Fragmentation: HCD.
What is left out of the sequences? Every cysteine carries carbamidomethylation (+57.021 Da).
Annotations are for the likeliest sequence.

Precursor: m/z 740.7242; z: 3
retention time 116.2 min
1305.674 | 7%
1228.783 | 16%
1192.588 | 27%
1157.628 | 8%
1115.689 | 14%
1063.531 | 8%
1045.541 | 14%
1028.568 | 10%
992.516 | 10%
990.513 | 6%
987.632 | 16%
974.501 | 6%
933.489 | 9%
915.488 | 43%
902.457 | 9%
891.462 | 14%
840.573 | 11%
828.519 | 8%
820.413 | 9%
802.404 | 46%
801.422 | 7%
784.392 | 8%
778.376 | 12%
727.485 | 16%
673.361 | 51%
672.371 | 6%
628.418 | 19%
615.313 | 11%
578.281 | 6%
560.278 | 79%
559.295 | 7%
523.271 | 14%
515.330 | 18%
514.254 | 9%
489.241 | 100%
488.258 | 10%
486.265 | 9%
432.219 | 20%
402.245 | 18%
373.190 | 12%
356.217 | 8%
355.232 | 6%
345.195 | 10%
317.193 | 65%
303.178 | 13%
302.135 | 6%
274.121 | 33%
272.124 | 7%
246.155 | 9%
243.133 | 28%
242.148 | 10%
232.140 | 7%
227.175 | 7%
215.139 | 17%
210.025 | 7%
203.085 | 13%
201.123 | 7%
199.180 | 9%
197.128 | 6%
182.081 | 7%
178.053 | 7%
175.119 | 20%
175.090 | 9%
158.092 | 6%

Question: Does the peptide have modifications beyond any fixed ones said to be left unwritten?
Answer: Yes, the peptide has deamidation on N18.

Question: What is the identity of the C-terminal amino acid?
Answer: It is arginine (R).

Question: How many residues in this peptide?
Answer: It contains 21 residues.

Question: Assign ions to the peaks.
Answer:
y1-NH3 158.092
a2 175.090
y1 175.119
internal LT-H2O 197.128
internal IL-CO 199.180
b2 203.085
internal LT 215.139
internal IL 227.175
internal AAV 242.148
internal LE 243.133
y2 246.155
b3 274.121
internal TAE 302.135
y3 317.193
a4 345.195
internal AAVL 355.232
internal EIL 356.217
b4 373.190
y4 432.219
y5 489.241
y6 560.278
b6 615.313
y7 673.361
b7 778.376
y8-H2O 784.392
y8 802.404
b8 891.462
y9 915.488
b9-H2O 974.501
b9 992.516
y10 1028.568
b10-H2O 1045.541
b11 1192.588
b12 1305.674

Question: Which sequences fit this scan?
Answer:
#1 MAAVLEYLTAEILELAGN[+0.9840]AAR, probability 99%

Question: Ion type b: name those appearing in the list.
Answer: b2, b3, b4, b6, b7, b8, b9, b11 and b12.

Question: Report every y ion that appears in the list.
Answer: y1, y2, y3, y4, y5, y6, y7, y8, y9 and y10.